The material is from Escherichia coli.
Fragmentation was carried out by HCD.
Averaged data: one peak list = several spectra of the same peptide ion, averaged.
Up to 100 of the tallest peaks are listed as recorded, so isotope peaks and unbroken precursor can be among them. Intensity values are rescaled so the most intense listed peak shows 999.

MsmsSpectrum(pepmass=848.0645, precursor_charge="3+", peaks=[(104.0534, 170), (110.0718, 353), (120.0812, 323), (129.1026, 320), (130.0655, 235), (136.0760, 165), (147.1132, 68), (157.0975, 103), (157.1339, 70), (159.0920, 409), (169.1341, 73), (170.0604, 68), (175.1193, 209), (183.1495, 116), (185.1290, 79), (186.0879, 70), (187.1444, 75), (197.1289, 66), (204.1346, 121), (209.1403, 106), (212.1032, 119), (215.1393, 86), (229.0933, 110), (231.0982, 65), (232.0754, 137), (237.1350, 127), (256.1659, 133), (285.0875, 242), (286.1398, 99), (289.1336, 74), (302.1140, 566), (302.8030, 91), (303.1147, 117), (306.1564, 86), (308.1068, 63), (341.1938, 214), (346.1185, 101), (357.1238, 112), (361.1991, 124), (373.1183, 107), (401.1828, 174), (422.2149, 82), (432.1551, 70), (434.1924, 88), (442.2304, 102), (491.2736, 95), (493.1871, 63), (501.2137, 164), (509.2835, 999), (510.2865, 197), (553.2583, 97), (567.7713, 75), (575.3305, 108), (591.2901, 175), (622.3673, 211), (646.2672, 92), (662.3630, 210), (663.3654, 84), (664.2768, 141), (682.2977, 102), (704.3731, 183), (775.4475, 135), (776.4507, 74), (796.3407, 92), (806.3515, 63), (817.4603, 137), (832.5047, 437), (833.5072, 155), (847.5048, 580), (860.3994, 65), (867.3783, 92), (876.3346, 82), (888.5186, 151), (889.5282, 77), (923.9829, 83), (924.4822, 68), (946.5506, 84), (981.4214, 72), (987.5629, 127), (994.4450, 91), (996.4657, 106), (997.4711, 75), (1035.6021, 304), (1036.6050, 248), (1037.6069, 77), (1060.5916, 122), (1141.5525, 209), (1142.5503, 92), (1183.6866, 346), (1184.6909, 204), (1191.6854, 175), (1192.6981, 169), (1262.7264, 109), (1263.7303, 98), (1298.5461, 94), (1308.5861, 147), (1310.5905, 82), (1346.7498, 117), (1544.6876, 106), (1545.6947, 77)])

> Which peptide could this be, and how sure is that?
WDVFC[Carbamidomethyl]NAVNNMMNNPLLPAHGK - 99%

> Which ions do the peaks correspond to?
104.0534 = Imm-M, 110.0718 = Imm-H, 120.0812 = Imm-F, 129.1026 = y1-H2O, 147.1132 = y1, 159.0920 = Imm-W, 204.1346 = y2, 302.1140 = b2, 303.1147 = b2 13C, 306.1564 = PAH internal, 341.1938 = y3, 346.1185 = C[Carbamidomethyl]NA internal, 401.1828 = b3, 493.1871 = FC[Carbamidomethyl]NA internal, 509.2835 = y5, 510.2865 = y5 13C, 622.3673 = y6, 832.5047 = y8, 833.5072 = y8 13C, 876.3346 = b7-NH3, 946.5506 = y9, 1060.5916 = y10

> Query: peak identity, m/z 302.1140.
That peak, m/z 302.1140, is b2: the first 2 residues (WD), charge 1+.

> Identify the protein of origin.
Cyclic di-GMP binding protein BcsE (bcsE, P37657), residues 369 to 390.

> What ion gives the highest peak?
The signal at m/z 509.2835 corresponds to y5, namely the last 5 residues (PAHGK), charge 1+.

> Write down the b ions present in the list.
b2 and b3.